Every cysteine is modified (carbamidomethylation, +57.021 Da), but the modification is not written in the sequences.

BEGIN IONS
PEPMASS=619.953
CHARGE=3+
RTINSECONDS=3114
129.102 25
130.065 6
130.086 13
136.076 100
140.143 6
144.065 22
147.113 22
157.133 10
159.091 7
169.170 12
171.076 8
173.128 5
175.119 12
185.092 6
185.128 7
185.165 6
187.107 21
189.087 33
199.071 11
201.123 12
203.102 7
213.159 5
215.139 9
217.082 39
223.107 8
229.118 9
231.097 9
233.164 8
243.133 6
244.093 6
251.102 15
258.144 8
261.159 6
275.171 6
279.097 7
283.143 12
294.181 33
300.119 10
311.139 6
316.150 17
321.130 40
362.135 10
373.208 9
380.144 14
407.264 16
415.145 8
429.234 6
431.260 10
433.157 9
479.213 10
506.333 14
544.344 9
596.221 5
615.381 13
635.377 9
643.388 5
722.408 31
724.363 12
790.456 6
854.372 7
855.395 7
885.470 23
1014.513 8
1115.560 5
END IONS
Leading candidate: DTTDYFTEYSEVIFK 99%
Mods: none | Formula: C86H120N16O30 | Calculated monoisotopic mass: 1856.8356 Da | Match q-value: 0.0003 | Source protein: Beta-glucosidase A (bglA, P26208) | Protein positions: 138-152 | Measured neutral mass: 1856.837 Da
Peak identities: 129.102 = y1-H2O, 130.086 = y1-NH3, 136.076 = Imm-Y, 147.113 = y1, 185.092 = int(TT-H2O), 185.165 = int(VI-CO), 189.087 = a2, 199.071 = b2-H2O, 201.123 = int(EV-CO), 203.102 = int(TT), 213.159 = int(VI), 217.082 = b2, 223.107 = int(YS-CO), 229.118 = int(EV), 231.097 = int(TE), 233.164 = int(IF-CO), 251.102 = int(YS), 261.159 = int(IF), 279.097 = int(DY), 283.143 = int(YF-CO), 294.181 = y2, 300.119 = b3-H2O, 311.139 = int(YF), 316.150 = int(SEV), 362.135 = int(TDY-H2O), 380.144 = int(TDY), 407.264 = y3, 415.145 = b4-H2O, 429.234 = int(SEVI), 433.157 = b4, 479.213 = int(YSEV), 506.333 = y4, 596.221 = b5, 635.377 = y5, 722.408 = y6, 885.470 = y7, 1014.513 = y8, 1115.560 = y9

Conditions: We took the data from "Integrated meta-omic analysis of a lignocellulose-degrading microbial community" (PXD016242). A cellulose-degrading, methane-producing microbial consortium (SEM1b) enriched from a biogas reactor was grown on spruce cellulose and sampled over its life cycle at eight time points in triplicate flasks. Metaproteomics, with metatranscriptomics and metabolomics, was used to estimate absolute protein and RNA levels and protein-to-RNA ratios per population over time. Experimental condition: organism: SEM1b microbial consortium (Ruminiclostridium thermocellum, Coprothermobacter proteolyticus, Methanothermobacter thermautotrophicus and others); material: cells from culture; medium: spruce cellulose medium; time: 18 h. Digestion was done with trypsin. Data were collected with HCD fragmentation on Q Exactive.